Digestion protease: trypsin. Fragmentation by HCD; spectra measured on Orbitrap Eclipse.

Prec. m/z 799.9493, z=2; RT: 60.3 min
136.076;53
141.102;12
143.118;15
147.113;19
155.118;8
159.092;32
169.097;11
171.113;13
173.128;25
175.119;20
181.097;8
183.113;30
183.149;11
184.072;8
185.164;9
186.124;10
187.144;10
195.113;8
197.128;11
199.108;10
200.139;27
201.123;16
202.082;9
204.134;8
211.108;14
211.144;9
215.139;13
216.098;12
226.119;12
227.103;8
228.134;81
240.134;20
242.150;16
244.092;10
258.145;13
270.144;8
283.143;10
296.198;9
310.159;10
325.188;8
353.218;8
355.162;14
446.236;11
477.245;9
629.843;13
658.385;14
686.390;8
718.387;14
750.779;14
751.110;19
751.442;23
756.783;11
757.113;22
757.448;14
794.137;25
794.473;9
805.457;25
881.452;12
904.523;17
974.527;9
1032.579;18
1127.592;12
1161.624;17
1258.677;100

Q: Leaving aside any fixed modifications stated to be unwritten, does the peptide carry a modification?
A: No, none.

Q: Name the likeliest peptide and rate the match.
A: LNIPEQVFLVAAER
Assignment confidence: confident

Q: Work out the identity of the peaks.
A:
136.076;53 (unassigned)
141.102;12 (unassigned)
143.118;15 (unassigned)
147.113;19 (unassigned)
155.118;8 (unassigned)
159.092;32 (unassigned)
169.097;11 (unassigned)
171.113;13 (unassigned)
173.128;25 (unassigned)
175.119;20 (y(1))
181.097;8 (unassigned)
183.113;30 (unassigned)
183.149;11 (unassigned)
184.072;8 (unassigned)
185.164;9 (unassigned)
186.124;10 (unassigned)
187.144;10 (unassigned)
195.113;8 (unassigned)
197.128;11 (unassigned)
199.108;10 (unassigned)
200.139;27 (a(2))
201.123;16 (unassigned)
202.082;9 (unassigned)
204.134;8 (unassigned)
211.108;14 (b(2)-NH3)
211.144;9 (unassigned)
215.139;13 (unassigned)
216.098;12 (unassigned)
226.119;12 (unassigned)
227.103;8 (unassigned)
228.134;81 (b(2))
240.134;20 (unassigned)
242.150;16 (int. VAA)
244.092;10 (unassigned)
258.145;13 (unassigned)
270.144;8 (unassigned)
283.143;10 (unassigned)
296.198;9 (unassigned)
310.159;10 (unassigned)
325.188;8 (int. NIP)
353.218;8 (unassigned)
355.162;14 (int. PEQ)
446.236;11 (y(4))
477.245;9 (unassigned)
629.843;13 (y(11) 2+)
658.385;14 (y(6))
686.390;8 (y(12) 2+)
718.387;14 (unassigned)
750.779;14 (unassigned)
751.110;19 (unassigned)
751.442;23 (unassigned)
756.783;11 (unassigned)
757.113;22 (unassigned)
757.448;14 (unassigned)
794.137;25 (unassigned)
794.473;9 (unassigned)
805.457;25 (y(7))
881.452;12 (unassigned)
904.523;17 (y(8))
974.527;9 (unassigned)
1032.579;18 (y(9))
1127.592;12 (unassigned)
1161.624;17 (y(10))
1258.677;100 (y(11))

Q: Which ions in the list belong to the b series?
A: b2.

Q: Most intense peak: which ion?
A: The ion observed at m/z 1258.677 is y(11). It represents the last 11 residues (PEQVFLVAAER), charge 1+.